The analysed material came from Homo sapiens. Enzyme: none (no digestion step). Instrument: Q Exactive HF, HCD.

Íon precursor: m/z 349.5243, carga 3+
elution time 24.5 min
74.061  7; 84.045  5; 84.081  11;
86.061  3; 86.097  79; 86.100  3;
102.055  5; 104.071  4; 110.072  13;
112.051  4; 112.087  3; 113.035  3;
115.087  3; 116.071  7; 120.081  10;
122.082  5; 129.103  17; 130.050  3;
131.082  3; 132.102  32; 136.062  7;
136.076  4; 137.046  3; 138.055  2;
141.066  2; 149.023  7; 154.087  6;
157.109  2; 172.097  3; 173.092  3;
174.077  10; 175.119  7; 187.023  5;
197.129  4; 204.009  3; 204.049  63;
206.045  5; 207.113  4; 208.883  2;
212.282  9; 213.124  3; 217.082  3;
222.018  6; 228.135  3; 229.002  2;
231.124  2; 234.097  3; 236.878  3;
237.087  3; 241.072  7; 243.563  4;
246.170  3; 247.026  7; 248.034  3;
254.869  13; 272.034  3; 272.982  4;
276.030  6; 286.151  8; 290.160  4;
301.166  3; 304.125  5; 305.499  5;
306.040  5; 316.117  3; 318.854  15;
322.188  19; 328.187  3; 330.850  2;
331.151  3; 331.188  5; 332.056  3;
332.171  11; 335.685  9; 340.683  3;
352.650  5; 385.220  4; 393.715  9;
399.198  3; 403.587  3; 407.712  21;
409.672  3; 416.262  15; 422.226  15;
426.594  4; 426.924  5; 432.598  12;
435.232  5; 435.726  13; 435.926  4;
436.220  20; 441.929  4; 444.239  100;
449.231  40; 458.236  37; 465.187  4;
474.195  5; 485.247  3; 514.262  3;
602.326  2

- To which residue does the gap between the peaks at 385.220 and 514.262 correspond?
  Observed difference: 129.042. Matching residue: glutamate (E). Residue mass: 129.043.

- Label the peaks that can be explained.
  132.10	y1 +L
286.15	b2 +RE
385.22	b3 +V
514.26	b4 +E
335.69	b5^2 +R
407.71	b7^2 +SG
458.24	b8^2 +T
399.20	b7-NH3^2
449.23	b8-H2O^2
74.06	Imm-T
84.05	Imm-E-H2O
86.10	Imm-L/I
102.06	Imm-E
112.09	Imm-R-NH3

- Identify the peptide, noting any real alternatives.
  REVERSGTL (confidence 0.99)